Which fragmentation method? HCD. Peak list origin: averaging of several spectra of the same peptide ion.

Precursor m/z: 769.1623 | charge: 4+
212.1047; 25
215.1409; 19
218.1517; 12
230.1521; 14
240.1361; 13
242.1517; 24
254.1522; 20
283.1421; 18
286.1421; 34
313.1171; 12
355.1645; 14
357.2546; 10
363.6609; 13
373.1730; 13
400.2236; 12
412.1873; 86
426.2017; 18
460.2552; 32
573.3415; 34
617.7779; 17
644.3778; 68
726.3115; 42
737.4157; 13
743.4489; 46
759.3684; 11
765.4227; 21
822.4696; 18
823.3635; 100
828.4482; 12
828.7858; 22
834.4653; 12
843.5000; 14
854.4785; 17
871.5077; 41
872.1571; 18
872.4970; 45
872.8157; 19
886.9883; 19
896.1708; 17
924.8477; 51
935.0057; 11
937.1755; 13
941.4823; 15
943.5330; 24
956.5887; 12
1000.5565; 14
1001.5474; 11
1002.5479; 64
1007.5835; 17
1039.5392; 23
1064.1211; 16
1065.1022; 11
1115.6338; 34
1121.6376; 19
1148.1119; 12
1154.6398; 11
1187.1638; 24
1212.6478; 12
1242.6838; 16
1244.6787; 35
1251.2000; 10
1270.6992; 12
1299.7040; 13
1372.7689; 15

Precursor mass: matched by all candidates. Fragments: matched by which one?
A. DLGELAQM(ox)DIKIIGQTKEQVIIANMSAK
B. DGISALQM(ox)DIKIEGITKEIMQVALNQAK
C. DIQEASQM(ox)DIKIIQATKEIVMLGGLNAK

Option: B; peptide: DGISALQM(ox)DIKIEGITKEIMQVALNQAK. b and y ion matches: 3 for A, 19 for B and 2 for C.

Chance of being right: 99%
Peak identities: 218.1517 is y2, 460.2552 is y4, 573.3415 is y5, 644.3778 is y6, 743.4489 is y7, 871.5077 is y8, 1002.5479 is y9, 1115.6338 is y10, 1244.6787 is y11, 1372.7689 is y12, 737.4157 is y13^2, 822.4696 is y15^2, 886.9883 is y16^2, 943.5330 is y17^2, 1007.5835 is y18^2, 1064.1211 is y19^2, 1121.6376 is y20^2, 286.1421 is b3, 373.1730 is b4, 854.4785 is y8-17, 355.1645 is b4-18, 426.2017 is b5-18, 215.1409 is IT internal, 230.1521 is TK internal, 242.1517 is LQ internal, 400.2236 is SALQ internal, 872.4970 is y8 isotope